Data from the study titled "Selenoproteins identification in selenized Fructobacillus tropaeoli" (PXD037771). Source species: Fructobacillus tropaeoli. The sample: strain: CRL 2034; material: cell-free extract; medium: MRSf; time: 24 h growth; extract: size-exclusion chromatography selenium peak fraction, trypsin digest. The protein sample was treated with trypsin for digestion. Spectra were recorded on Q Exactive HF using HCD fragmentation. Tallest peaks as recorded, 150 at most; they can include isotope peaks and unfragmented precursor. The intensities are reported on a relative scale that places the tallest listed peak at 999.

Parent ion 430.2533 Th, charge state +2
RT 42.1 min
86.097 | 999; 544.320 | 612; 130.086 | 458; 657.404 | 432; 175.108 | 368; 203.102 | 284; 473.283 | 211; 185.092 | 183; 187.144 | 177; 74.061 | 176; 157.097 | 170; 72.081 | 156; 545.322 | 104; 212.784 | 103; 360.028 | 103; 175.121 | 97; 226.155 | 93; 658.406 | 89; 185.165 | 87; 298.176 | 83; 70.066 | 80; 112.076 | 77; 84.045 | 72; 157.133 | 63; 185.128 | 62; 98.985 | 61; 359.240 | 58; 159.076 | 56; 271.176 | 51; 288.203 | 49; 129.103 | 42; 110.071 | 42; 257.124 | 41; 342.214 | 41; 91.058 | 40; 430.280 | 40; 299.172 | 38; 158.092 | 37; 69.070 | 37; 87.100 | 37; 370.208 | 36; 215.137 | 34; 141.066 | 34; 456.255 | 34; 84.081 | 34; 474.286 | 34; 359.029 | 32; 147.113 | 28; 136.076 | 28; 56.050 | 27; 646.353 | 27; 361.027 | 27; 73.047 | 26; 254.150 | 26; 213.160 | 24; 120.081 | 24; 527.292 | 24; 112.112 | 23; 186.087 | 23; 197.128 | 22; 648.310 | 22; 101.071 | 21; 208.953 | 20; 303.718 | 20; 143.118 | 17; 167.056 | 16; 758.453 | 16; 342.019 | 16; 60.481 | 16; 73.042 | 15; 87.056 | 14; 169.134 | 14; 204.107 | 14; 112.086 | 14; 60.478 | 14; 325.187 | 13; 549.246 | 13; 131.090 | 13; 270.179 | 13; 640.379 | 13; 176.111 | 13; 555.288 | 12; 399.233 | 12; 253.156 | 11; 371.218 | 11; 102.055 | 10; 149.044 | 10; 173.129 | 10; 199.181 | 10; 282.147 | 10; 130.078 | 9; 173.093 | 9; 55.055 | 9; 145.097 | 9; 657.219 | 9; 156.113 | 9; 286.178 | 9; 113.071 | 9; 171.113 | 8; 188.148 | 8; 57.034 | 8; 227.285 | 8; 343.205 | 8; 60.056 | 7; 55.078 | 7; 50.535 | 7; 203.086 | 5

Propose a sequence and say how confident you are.
TTIANALR 0.99

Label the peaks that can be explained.
74.061 a(1)
86.097 imm(L/I)
87.056 imm(N)
87.100 imm(L/I)+i
112.086 imm(R-NH3)
157.133 IA-CO internal
158.092 y(1)-NH3
175.108 a(2)
175.121 y(1)
176.111 a(2)+i
185.092 b(2)-H2O
185.128 IA internal
186.087 AN internal
187.144 TI-CO internal
188.148 TI-CO internal+i
197.128 TI-H2O internal
203.102 b(2)
204.107 b(2)+i
215.137 TI internal
257.124 ANA internal
271.176 y(2)-NH3
286.178 TIA internal
288.203 y(2)
298.176 b(3)-H2O
299.172 IAN internal
342.214 y(3)-NH3
359.240 y(3)
370.208 IANA internal
371.218 y(7)-NH3(2+)
456.255 y(4)-NH3
473.283 y(4)
474.286 y(4)+i
527.292 y(5)-NH3
544.320 y(5)
545.322 y(5)+i
640.379 y(6)-NH3
657.404 y(6)
658.406 y(6)+i
758.453 y(7)